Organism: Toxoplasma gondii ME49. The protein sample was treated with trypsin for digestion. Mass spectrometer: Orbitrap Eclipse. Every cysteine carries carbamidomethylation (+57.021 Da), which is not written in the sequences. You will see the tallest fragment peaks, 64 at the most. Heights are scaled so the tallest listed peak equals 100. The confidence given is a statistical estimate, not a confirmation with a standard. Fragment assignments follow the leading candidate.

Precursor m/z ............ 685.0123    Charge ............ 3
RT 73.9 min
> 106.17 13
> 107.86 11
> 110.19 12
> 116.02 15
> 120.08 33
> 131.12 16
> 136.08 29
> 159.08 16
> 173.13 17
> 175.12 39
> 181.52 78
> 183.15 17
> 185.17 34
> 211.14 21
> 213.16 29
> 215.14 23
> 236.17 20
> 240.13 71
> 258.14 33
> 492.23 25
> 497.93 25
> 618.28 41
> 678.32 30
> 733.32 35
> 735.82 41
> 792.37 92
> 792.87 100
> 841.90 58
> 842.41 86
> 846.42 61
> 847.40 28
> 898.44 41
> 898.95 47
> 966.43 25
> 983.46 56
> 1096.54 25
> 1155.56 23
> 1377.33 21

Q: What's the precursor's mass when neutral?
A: 2052.015 Da, which is the difference m/z − 1.00728 multiplied by 3.

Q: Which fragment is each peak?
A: 175.12 -> y1 +R | 618.28 -> y5 | 733.32 -> y6 +D | 983.46 -> y8 +HL | 492.23 -> y8++ | 678.32 -> y12++ | 735.82 -> y13++ +D | 792.37 -> y14++ +L | 841.90 -> y15++ +V | 898.44 -> y16++ +L | 159.08 -> b2 +AS | 258.14 -> b3 +V | 966.43 -> y8-NH3 | 240.13 -> b3-H2O | 185.17 -> int. VL-CO | 213.16 -> int. VL | 792.87 -> y14++ isotope | 842.41 -> y15++ isotope

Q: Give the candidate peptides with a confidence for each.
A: ASVLVLDEATAHLDAENER
Certainty: confident, 99%

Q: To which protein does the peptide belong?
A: ABC transporter transmembrane region domain-containing protein (TGME49_209190, A0A125YYJ9), residues 679 to 697.

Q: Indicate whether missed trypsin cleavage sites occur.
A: It has none.

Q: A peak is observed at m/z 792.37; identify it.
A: The peak at m/z 792.37 is assigned to y14++, which represents the last 14 residues (LDEATAHLDAENER), charge 2+.